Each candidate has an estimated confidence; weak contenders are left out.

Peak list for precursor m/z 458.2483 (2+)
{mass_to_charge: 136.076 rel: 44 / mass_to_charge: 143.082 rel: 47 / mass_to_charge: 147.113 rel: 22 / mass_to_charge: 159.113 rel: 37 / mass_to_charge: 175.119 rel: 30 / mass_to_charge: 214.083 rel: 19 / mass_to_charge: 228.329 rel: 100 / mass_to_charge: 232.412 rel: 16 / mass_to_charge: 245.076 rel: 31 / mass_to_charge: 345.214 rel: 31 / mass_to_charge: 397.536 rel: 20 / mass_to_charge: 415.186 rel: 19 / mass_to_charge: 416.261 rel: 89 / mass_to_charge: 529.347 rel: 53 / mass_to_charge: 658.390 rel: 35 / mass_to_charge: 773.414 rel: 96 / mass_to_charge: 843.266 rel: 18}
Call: AADELGIAR, confident, 99%
Mods: none
Formula: C38H66N12O14
Calculated monoisotopic mass: 914.4821 Da
Bonds covered: 5 of 8
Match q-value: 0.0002
Observed mass: 914.482 Da
Interpreted peaks: 143.082 -> b2, 175.119 -> y1, 245.076 -> int(DE), 415.186 -> int(DELG), 416.261 -> y4, 529.347 -> y5, 658.390 -> y6, 773.414 -> y7

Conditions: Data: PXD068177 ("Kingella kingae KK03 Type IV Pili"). Source species: Kingella kingae PYKK081. Sample details: strain: KK03; genotype: wild type; material: purified type IV pili; medium: chocolate agar. Protease used: trypsin. Which instrument? Orbitrap Exploris 480.